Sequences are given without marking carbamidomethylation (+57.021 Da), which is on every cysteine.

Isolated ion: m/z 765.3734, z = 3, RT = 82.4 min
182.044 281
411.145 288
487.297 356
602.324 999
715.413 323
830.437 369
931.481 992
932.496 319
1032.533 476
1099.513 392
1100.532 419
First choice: RVEHGYLDEYTTDLDAAVAR [0.90]
Formula: C99H152N28O35; Theoretical neutral mass: 2293.0975 Da; Matched intensity: 75%; Bonds covered: 7 of 19; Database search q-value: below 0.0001; Source protein: Urocanate hydratase (hutU, A0AAJ6ANV2); Position in protein: 206-225
Peak labels:
487.297	y5
602.324	y6
715.413	y7
830.437	y8
931.481	y9
1032.533	y10
1099.513	b9

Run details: In terms of species, the sample is from Microbacterium sp. Sample conditions: strain: Viu2A. The sample was digested using trypsin. Acquired on Q Exactive HF.